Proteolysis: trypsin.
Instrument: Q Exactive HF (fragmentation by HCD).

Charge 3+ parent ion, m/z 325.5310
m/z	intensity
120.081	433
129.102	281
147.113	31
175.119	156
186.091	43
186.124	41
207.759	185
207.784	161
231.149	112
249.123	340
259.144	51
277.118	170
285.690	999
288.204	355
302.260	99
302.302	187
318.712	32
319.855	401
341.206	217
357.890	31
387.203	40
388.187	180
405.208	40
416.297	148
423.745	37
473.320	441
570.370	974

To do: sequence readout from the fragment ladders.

The precursor's neutral mass is 973.571 Da, given m/z 325.5310 and charge 3+.

y series, C-terminal end first, starting from the mass of water plus a proton (19.018):
y1 175.119: +156.101 = R
y2 288.204: +113.085 = L/I
y3 416.297: +128.093 = K
y4 473.320: +57.023 = G
y5 570.370: +97.050 = P
Delta (MH+ - last y): 404.21 = an unread stretch

Result: <404.21>PGKLR, incomplete where a mass is shown. Any L could be I.

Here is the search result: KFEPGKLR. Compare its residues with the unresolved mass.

404.21 Da is KFE, whose residues add up to 404.206.
Peptide mass: 973.571 Da (calculated).

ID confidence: 0.99
Fragment assignments:
ion	m/z
y5++	285.690
y5+	570.370
y4+	473.320
Imm-F	120.081
p-NH3+++	319.855
y2+	288.204
int. FE-CO	249.123
y6-H2O++	341.206
b3-NH3+	388.187
int. FE	277.118
y1+	175.119
y3+	416.297
b2-NH3+	259.144
int. GK	186.124
b3-H2O+	387.203
b3+	405.208
y7++	423.745